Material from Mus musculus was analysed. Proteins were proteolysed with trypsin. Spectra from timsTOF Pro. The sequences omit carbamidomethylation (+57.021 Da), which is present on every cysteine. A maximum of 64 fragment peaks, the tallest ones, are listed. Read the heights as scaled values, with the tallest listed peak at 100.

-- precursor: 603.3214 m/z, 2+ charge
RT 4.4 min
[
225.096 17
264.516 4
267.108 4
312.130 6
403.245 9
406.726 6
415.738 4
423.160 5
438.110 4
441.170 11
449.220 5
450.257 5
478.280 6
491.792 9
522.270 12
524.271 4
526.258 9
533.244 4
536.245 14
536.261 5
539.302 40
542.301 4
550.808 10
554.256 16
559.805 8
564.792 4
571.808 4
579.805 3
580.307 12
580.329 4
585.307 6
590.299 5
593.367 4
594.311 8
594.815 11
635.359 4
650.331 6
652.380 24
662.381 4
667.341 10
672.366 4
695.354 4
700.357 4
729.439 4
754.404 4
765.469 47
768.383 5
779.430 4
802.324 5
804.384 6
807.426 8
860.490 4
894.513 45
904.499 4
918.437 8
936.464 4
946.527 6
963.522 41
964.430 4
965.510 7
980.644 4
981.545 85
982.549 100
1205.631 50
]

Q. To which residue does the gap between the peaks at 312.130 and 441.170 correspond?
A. It works out to 129.040, which fits glutamate (E) (residue mass 129.043).

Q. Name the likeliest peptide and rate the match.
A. SHSELIHNLR
Estimated probability: 0.99

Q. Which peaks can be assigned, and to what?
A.
- y4, 539.302
- y5, 652.380
- y6, 765.469
- y7, 894.513
- y8, 981.545
- y9++, 559.805
- b2, 225.096
- b3, 312.130
- b4, 441.170
- b5, 554.256
- b6, 667.341
- b8, 918.437
- y4-NH3, 522.270
- y5-NH3, 635.359
- y8-H2O, 963.522
- b4-H2O, 423.160
- b5-H2O, 536.245
- a5, 526.258
- parent-H2O++, 594.311
- parent, 1205.631
- parent-H2O++ 13C, 594.815
- y8 13C, 982.549

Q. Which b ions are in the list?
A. b2, b3, b4, b5, b6 and b8.